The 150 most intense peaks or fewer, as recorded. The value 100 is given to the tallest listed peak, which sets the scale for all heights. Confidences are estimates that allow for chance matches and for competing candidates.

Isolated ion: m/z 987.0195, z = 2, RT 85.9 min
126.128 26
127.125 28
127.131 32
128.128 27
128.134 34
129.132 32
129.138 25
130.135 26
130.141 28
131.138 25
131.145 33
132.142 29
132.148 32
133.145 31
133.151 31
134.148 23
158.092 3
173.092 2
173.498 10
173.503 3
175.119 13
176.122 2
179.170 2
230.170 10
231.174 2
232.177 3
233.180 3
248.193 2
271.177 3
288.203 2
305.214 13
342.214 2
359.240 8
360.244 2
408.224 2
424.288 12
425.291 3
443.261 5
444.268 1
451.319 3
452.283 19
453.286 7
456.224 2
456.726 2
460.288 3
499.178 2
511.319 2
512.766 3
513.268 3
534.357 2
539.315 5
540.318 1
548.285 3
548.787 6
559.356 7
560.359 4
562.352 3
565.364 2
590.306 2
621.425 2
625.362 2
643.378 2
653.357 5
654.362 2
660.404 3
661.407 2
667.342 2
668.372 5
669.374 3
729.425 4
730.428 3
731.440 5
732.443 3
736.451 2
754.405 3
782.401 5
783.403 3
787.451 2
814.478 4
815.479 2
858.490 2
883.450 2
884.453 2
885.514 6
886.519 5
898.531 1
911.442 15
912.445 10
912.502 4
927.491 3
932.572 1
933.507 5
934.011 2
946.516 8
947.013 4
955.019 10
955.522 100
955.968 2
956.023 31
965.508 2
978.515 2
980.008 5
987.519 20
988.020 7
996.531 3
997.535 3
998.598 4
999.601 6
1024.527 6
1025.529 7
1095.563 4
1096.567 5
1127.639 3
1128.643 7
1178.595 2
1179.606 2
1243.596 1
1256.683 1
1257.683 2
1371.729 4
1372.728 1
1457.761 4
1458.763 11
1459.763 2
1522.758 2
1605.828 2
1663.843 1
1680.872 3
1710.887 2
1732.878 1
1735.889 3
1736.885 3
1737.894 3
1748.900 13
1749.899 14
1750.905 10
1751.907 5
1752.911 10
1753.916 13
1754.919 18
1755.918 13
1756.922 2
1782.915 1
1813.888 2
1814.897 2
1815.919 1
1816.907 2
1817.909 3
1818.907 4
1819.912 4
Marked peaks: y_1 +R at 175.119; y_2 +L at 288.203; y_3 +A at 359.240; y_4 +T at 460.288; y_5 +V at 559.356; y_6 +T at 660.404; y_7 +A at 731.440; b_1 +[+304.2071]-F at 452.283; b_2 +S at 539.315; b_3 +N at 653.357; b_4 +E at 782.401; b_5 +E at 911.442; b_6 +I at 1024.527; b_7 +A at 1095.563; y_1-NH3 at 158.092; y_2-NH3 at 271.177; y_3-NH3 at 342.214; y_4-NH3 at 443.261; y_6-NH3 at 643.378; y_8-CH4SO at 814.478; y_9-CH4SO at 885.514; y_10-CH4SO at 998.598; y_11-CH4SO at 1127.639; y_12-CH4SO at 1256.683; y_14-CH4SO at 1457.761; b_8-CH4SO at 1178.595; a_1 at 424.288; a_2 at 511.319; a_3 at 625.362; a_4 at 754.405; a_5 at 883.450; a_6 at 996.531; precursor-CH4SO++ at 955.019; precursor-NH3++ at 978.515; tag ion at 305.214; tag reporter at 126.128; tag reporter at 127.125; tag reporter at 127.131; tag reporter at 128.128; tag reporter at 128.134; tag reporter at 129.132; tag reporter at 129.138; tag reporter at 130.135; tag reporter at 130.141; tag reporter at 131.138; tag reporter at 131.145; tag reporter at 132.142; tag reporter at 132.148; tag reporter at 133.145; tag reporter at 133.151; tag reporter at 134.148; y_1 iso1 at 176.122; y_3 iso1 at 360.244; a_1 iso1 at 425.291; y_4-NH3 iso1 at 444.268; b_1 iso1 at 453.286; b_2 iso1 at 540.318; y_5 iso1 at 560.359; b_3 iso1 at 654.362; y_6 iso1 at 661.407; y_7 iso1 at 732.443; b_4 iso1 at 783.403; y_8-CH4SO iso1 at 815.479; a_5 iso1 at 884.453; y_9-CH4SO iso1 at 886.519; b_5 iso1 at 912.445; a_6 iso1 at 997.535; b_6 iso1 at 1025.529; b_7 iso1 at 1096.567; b_8-CH4SO iso1 at 1179.606; y_12-CH4SO iso1 at 1257.683
Best hit: [+304.2071]-FSNEEIAM[+15.9949]ATVTALR
How sure: very strong, 99%
Mods: a TMTpro tag on the N-terminus and oxidation on M8
Formula: C79[13C]7H142N20[15N]2O28S
Mass error: -0.8 ppm
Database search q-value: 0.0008
Measured neutral mass: 1972.024 Da
Residues whose order the peaks leave open: none

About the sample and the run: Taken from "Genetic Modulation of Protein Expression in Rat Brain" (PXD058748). Sample: Rattus norvegicus. Recorded for this sample: material: whole brain. Digestion was done with trypsin. Instrument used: Orbitrap Fusion. Fragmentation used: HCD.